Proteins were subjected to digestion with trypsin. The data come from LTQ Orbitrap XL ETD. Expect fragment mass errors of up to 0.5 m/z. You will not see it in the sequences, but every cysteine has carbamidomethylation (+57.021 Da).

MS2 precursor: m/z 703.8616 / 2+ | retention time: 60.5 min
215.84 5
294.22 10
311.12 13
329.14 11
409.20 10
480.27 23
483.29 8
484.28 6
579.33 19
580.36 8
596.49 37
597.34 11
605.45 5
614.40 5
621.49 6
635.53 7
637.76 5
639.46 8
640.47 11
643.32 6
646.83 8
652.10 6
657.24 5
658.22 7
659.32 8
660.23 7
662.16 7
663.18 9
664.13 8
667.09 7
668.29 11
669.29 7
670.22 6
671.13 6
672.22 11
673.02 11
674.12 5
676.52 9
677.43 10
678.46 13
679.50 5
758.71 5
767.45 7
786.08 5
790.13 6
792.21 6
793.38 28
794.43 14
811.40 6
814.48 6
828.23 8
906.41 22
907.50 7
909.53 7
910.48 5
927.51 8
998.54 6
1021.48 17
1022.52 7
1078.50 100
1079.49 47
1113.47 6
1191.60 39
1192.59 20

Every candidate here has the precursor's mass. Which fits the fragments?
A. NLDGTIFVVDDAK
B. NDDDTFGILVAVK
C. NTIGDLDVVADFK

The answer is C. Series b and y, matched ions: 4 for A, 1 for B and 19 for C.

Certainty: confident
Explained peaks: 294.22: y2, 409.20: y3, 480.27: y4, 579.33: y5, 678.46: y6, 793.38: y7, 906.41: y8, 1021.48: y9, 1078.50: y10, 1191.60: y11, 596.49: y11^2, 646.83: y12^2, 329.14: b3, 614.40: b6, 927.51: b9, 998.54: b10, 1113.47: b11, 311.12: b3-H2O, 483.29: b5-H2O, 811.40: b8-NH3, 909.53: b9-H2O, 580.36: y5 13C, 679.50: y6 13C, 794.43: y7 13C, 907.50: y8 13C, 1022.52: y9 13C, 1079.49: y10 13C, 1192.59: y11 13C